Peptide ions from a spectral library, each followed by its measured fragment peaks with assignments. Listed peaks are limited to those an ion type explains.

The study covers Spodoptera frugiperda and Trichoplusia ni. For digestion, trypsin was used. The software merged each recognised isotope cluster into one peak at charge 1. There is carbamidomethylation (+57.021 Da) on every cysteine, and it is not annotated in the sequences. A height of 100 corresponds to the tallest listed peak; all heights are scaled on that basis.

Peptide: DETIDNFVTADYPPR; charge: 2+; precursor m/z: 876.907
120.081, int 15 <imm F> / 136.076, int 21 <imm Y> / 175.119, int 26 <y1> / 187.144, int 21 <internal-TI-CO> / 197.129, int 8 <internal-TI-H2O>
201.123, int 7 <internal-VT> / 215.139, int 12 <internal-TI> / 217.082, int 20 <a2> / 229.118, int 5 <internal-ID> / 230.078, int 6 <internal-DN>
233.129, int 8 <internal-YP-CO> / 245.077, int 43 <b2> / 261.123, int 10 <internal-YP> / 272.172, int 10 <y2> / 328.114, int 51 <b3-H2O>
330.164, int 6 <internal-TID> / 346.125, int 31 <b3> / 352.198, int 20 <y3-NH3> / 369.225, int 54 <y3> / 377.143, int 6 <internal-DNF>
441.201, int 7 <b4-H2O> / 462.238, int 5 <internal-NFVT> / 532.289, int 100 <y4> / 647.315, int 8 <y5> / 718.353, int 17 <y6>
819.400, int 48 <y7> / 918.469, int 44 <y8> / 1065.535, int 21 <y9> / 1179.583, int 15 <y10> / 1294.609, int 43 <y11>
1407.694, int 8 <y12>
Est. probability: 99%

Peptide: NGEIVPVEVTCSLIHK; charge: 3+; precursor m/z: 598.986
110.072, int 28 <imm H> / 129.102, int 9 <y1-H2O> / 130.086, int 7 <y1-NH3> / 147.113, int 14 <y1> / 169.134, int 100 <internal-VP-CO>
172.072, int 26 <b2> / 185.165, int 14 <internal-IV-CO> / 197.128, int 71 <internal-VP> / 199.180, int 40 <internal-LI-CO> / 201.123, int 13 <internal-VT>
213.160, int 6 <internal-IV> / 227.175, int 12 <internal-LI> / 229.118, int 18 <internal-VE> / 251.150, int 9 <internal-IH> / 266.161, int 30 <y2-H2O>
273.119, int 9 <a3> / 283.104, int 42 <b3-H2O> / 284.172, int 56 <y2> / 301.114, int 84 <b3> / 326.172, int 65 <internal-PVE>
361.156, int 6 <internal-VTC> / 386.203, int 11 <a4> / 396.187, int 6 <b4-H2O> / 397.171, int 8 <b4-NH3> / 397.252, int 20 <y3>
414.198, int 22 <b4> / 425.239, int 23 <internal-VPVE> / 485.272, int 9 <a5> / 513.266, int 10 <b5> / 597.372, int 13 <y5>
757.402, int 22 <y6> / 840.435, int 6 <y7-H2O> / 858.448, int 59 <y7> / 957.517, int 35 <y8> / 1068.550, int 18 <y9-H2O>
1086.560, int 58 <y9> / 1185.628, int 22 <y10> / 1264.669, int 7 <y11-H2O> / 1282.682, int 65 <y11>
Est. probability: 99%

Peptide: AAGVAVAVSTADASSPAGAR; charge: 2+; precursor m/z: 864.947
143.082, int 7 <b2> / 171.113, int 14 <internal-VA> / 175.119, int 16 <y1> / 200.103, int 22 <b3> / 228.134, int 16 <internal-AGV>
242.150, int 15 <internal-AVA> / 271.176, int 30 <a4> / 299.171, int 43 <b4> / 342.213, int 27 <a5> / 370.208, int 49 <b5>
454.241, int 10 <y5-NH3> / 469.277, int 25 <b6> / 471.268, int 18 <y5> / 512.319, int 8 <a7> / 540.315, int 18 <b7>
558.300, int 9 <y6> / 645.334, int 14 <y7> / 716.369, int 60 <y8> / 831.394, int 25 <y9> / 902.432, int 23 <y10>
1003.479, int 31 <y11> / 1090.512, int 100 <y12> / 1189.581, int 57 <y13> / 1260.617, int 81 <y14> / 1359.687, int 29 <y15>
1430.720, int 25 <y16>
Est. probability: 99%

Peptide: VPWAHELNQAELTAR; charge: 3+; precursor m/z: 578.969
110.072, int 47 <imm H> / 155.082, int 11 <internal-TA-H2O> / 158.092, int 12 <y1-NH3> / 159.092, int 16 <imm W> / 169.134, int 28 <a2>
173.092, int 10 <internal-TA> / 175.119, int 59 <y1> / 197.129, int 24 <b2> / 209.104, int 20 <internal-AH> / 215.139, int 9 <internal-LT>
229.131, int 10 <y2-NH3> / 243.109, int 9 <internal-NQ> / 246.156, int 18 <y2> / 256.144, int 22 <internal-PW-CO> / 267.109, int 24 <internal-HE>
284.140, int 28 <internal-PW> / 330.178, int 13 <y3-NH3> / 338.146, int 15 <internal-AHE> / 347.204, int 47 <y3> / 355.177, int 20 <internal-PWA>
395.183, int 13 <internal-WAH> / 460.288, int 82 <y4> / 474.238, int 11 <b8(2+)> / 492.232, int 34 <internal-PWAH> / 524.221, int 9 <internal-WAHE>
571.319, int 21 <y5-H2O> / 589.331, int 100 <y5> / 591.308, int 12 <b5> / 621.278, int 53 <internal-PWAHE> / 660.368, int 88 <y6>
720.346, int 22 <b6> / 734.363, int 36 <internal-PWAHEL> / 770.414, int 14 <y7-H2O> / 771.401, int 21 <y7-NH3> / 788.426, int 24 <y7>
833.427, int 11 <b7> / 902.470, int 33 <y8> / 947.471, int 12 <b8> / 1015.553, int 21 <y9> / 1127.569, int 10 <y10-NH3>
1144.595, int 20 <y10> / 1264.630, int 13 <y11-NH3> / 1281.657, int 23 <y11> / 1521.748, int 9 <y13-NH3>
Est. probability: 99%

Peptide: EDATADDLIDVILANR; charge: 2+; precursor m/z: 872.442
145.097, int 17 <internal-AT-CO> / 155.082, int 17 <internal-AT-H2O> / 158.093, int 6 <y1-NH3> / 173.093, int 20 <internal-AT> / 175.119, int 45 <y1>
187.072, int 8 <internal-DA> / 201.124, int 8 <internal-DL-CO> / 217.082, int 8 <a2> / 227.067, int 20 <b2-H2O> / 229.119, int 11 <internal-DL>
245.077, int 38 <b2> / 272.137, int 11 <y2-NH3> / 288.119, int 16 <a3> / 289.163, int 17 <y2> / 298.103, int 20 <b3-H2O>
302.099, int 9 <internal-ADD> / 316.114, int 27 <b3> / 328.188, int 9 <internal-IDV> / 343.170, int 7 <y3-NH3> / 360.199, int 31 <y3>
399.152, int 39 <b4-H2O> / 403.146, int 15 <internal-TADD> / 417.164, int 7 <b4> / 441.274, int 6 <internal-LIDV> / 470.190, int 12 <b5-H2O>
473.284, int 54 <y4> / 586.369, int 38 <y5> / 685.436, int 71 <y6> / 700.240, int 11 <b7-H2O> / 800.462, int 100 <y7>
913.547, int 91 <y8> / 1026.627, int 25 <y9> / 1141.659, int 51 <y10> / 1256.683, int 83 <y11> / 1327.722, int 73 <y12>
1428.771, int 14 <y13>
Est. probability: 99%

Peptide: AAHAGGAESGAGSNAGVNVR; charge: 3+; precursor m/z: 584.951
110.072, int 67 <imm H> / 117.066, int 5 <internal-SG-CO> / 129.066, int 12 <internal-AG> / 145.061, int 16 <internal-SG> / 158.092, int 10 <y1-NH3>
175.119, int 32 <y1> / 186.087, int 14 <internal-NA> / 186.124, int 6 <internal-VN-CO> / 202.082, int 9 <internal-SN> / 209.104, int 14 <internal-AH>
214.119, int 8 <internal-VN> / 216.098, int 6 <internal-SGA> / 257.161, int 8 <y2-NH3> / 259.104, int 6 <internal-GSN> / 262.130, int 9 <b3-H2O>
271.140, int 7 <internal-GVN> / 274.187, int 9 <y2> / 280.141, int 41 <b3> / 351.178, int 23 <b4> / 371.204, int 12 <y3-NH3>
388.230, int 36 <y3> / 408.199, int 8 <b5> / 465.221, int 15 <b6> / 487.299, int 19 <y4> / 508.265, int 16 <a7>
536.257, int 35 <b7> / 544.321, int 100 <y5> / 615.358, int 55 <y6> / 637.305, int 8 <a8> / 665.300, int 29 <b8>
712.376, int 11 <y7-NH3> / 729.401, int 36 <y7> / 734.322, int 22 <b9-H2O> / 752.332, int 7 <b9> / 791.344, int 36 <b10-H2O>
799.406, int 6 <y8-NH3> / 809.355, int 41 <b10> / 816.432, int 18 <y8> / 856.429, int 17 <y9-NH3> / 873.453, int 41 <y9>
880.392, int 14 <b11> / 937.412, int 7 <b12> / 1006.432, int 6 <b13-H2O>
Est. probability: 99%